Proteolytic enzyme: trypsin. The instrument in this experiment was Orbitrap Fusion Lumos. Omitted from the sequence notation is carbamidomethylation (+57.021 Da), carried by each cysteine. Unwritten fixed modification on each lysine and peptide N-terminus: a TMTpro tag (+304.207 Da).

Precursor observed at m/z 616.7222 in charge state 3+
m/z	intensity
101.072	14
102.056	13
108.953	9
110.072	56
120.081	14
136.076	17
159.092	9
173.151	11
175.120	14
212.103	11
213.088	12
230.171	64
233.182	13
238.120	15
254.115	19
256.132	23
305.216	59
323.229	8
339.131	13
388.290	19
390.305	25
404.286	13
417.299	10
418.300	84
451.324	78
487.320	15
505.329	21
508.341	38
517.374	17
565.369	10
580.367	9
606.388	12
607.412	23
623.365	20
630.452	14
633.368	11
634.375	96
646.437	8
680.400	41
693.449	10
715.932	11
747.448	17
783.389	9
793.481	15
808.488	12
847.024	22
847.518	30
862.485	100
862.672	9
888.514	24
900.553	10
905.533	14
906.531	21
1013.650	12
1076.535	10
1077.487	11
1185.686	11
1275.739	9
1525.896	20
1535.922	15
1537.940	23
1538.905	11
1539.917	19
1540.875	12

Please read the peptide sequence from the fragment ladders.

The precursor m/z of 616.7222 at charge 3+ translates to a neutral mass of 1847.145 Da.

y-ion series, C-terminus onward, starting at 19.018 (water plus a proton):
y1 451.324: +432.306 = K(+304.21)
y2 508.341: +57.017 = G
y3 623.365: +115.024 = D
Whole peptide (MH+) minus the last y ion: 1224.79 = a stretch that the mass alone does not identify

b series from the N-terminal end, starting value H+ (1.007):
b1 418.300: +417.293 = L/I with the terminal +304.21
b2 565.369: +147.069 = F
b3 680.400: +115.031 = D
b4 793.481: +113.081 = L/I

Across the two ladders, b 793.481 to the complement of y 623.365: 432.31 = K(+304.21)

Result: IFDIKDGK, 1847.134 Da (calculated). These steps cannot tell L from I.

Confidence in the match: 0.99
What each peak is:
451.324 → y_1
508.341 → y_2
623.365 → y_3
715.932 → y_7²⁺
418.300 → b_1
565.369 → b_2
680.400 → b_3
793.481 → b_4
390.305 → a_1
808.488 → int FDIK
120.081 → imm(F)
305.216 → intact tag